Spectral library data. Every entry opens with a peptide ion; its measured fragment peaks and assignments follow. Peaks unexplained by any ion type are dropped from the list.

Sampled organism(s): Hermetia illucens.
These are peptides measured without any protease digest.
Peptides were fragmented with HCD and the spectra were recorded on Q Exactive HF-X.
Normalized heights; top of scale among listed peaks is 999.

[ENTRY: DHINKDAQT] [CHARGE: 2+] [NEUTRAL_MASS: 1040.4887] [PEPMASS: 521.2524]
   peak_mz  Abundance Annotation
--------------------------------
     74.06         66 T immonium
     84.05        130 Q-NH3 immonium
     84.08        246 K-NH3 immonium
     86.10         50 L/I immonium
     88.04         44         a1
    101.07         96 Q immonium
    102.06         42     y1-H2O
    110.07        284 H immonium
    120.07        131         y1
    159.08         47 int. DA-CO
    187.07         50    int. DA
    200.10         33    int. AQ
    223.16         30 int. HI-CO
    225.10        206         a2
    230.11        106     y2-H2O
    231.10         90     y2-NH3
    235.08         98     b2-H2O
    243.15         53    int. NK
    248.12         34         y2
    251.15         28    int. HI
    253.09        999         b2
    348.17         41     b3-H2O
    353.17         41   b6-H2O++
    358.17         43   int. NKD
    362.17         53       b6++
    366.18        197         b3
    388.69         39   b7-H2O++
    397.69         54       b7++
    429.21         41  int. NKDA
    455.22         28   y8-NH3++
    462.21         32     b4-H2O
    463.74         30       y8++
    471.26         44  int. INKD
    480.22         96         b4
    512.74         30    p-NH3++
    562.28         34         y5
    659.30         30     y6-NH3
    676.33         59         y6
    705.34         31     b6-H2O
    789.41         49         y7
    794.38         31         b7
$$$$
Confidence: 99%

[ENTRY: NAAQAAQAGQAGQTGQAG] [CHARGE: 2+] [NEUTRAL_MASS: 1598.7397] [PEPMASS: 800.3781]
   peak_mz  Abundance Annotation
--------------------------------
    129.07        148     y2-H2O
    158.09        216         a2
    169.06        148     b2-NH3
    186.09        999         b2
    229.13        125         a3
    240.10        155     b3-NH3
    257.12        985         b3
    271.14        238   int. AAQ
    275.13        160         y3
    287.14        408   int. GQT
    328.16        189  int. AQAG
    342.18        130  int. AAQA
    358.17        265  int. AGQT
    368.16        262     b4-NH3
    385.18        393         b4
    399.20        165  int. QAAQ
    415.19        121     y5-H2O
    433.21        148         y5
    439.19        426     b5-NH3
    456.22        451         b5
    510.23        270     b6-NH3
    527.26        356         b6
    543.25        195     y6-H2O
    638.29        152     b7-NH3
    655.32        181         b7
    709.32        140     b8-NH3
    726.36        223         b8
    783.37        121         b9
    911.43        118        b10
$$$$
Confidence: 99%

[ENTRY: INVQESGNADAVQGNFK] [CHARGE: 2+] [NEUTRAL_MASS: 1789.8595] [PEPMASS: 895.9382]
   peak_mz  Abundance Annotation
--------------------------------
    129.10        163     y1-H2O
    130.09         31     y1-NH3
    147.11         48         y1
    186.12         88 int. NV-CO
    200.14         71         a2
    211.11        126     b2-NH3
    214.12         76    int. NV
    228.13        999         b2
    230.11         31 int. QE-CO
    258.11        107    int. QE
    294.18         65         y2
    327.20        206         b3
    342.18         77   int. NVQ
    357.18         82   int. VQE
    408.23         44         y3
    431.21         55   y8-NH3++
    438.23         30     b4-NH3
    455.26         40         b4
    465.25        285         y4
    471.22         43  int. NVQE
    567.28         41     b5-NH3
    576.28        181     y5-NH3
    584.31         38         b5
    593.30        280         y5
    692.38        135         y6
    723.84         76  y14-H2O++
    763.41        207         y7
    878.44        192         y8
    949.47        117         y9
   1063.51         56        y10
   1120.54        192        y11
   1190.55         47    y12-NH3
   1207.57        332        y12
   1318.60         55    y13-H2O
   1319.59         61    y13-NH3
   1336.61        243        y13
   1447.65        113    y14-NH3
   1464.68         66        y14
   1563.75         43        y15
$$$$
Confidence: 99%